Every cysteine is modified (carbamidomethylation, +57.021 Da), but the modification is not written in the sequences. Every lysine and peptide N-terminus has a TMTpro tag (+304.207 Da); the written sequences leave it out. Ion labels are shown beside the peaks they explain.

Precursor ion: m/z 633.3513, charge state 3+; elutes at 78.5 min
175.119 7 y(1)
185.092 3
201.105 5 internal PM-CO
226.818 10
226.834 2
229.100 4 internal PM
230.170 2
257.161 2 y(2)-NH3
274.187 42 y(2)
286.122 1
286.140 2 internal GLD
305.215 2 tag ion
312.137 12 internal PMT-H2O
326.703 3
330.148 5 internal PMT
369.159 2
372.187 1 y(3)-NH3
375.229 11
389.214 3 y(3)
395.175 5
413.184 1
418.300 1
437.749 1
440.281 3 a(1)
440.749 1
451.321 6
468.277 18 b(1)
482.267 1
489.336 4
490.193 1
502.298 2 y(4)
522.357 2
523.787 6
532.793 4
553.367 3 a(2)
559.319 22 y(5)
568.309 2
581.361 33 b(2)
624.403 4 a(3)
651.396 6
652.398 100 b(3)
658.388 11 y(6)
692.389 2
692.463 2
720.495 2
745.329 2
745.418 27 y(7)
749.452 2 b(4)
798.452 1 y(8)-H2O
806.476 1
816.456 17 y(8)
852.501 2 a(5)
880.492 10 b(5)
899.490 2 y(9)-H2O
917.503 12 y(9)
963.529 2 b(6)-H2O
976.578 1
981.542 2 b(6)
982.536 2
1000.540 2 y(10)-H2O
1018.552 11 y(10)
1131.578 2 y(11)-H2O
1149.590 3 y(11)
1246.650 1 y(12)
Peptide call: YLAPMTTASVGLDVR
Assignment confidence: almost certain
Mods: only the fixed ones | Calculated mass: 1897.0304 Da | Error: +0.9 ppm | Intensity explained: 81%

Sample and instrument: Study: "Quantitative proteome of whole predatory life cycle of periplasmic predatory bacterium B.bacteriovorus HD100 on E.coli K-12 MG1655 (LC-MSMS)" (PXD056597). Taxonomy: Bdellovibrio bacteriovorus HD100. The proteins had been digested by trypsin. Which instrument? Orbitrap Fusion Lumos.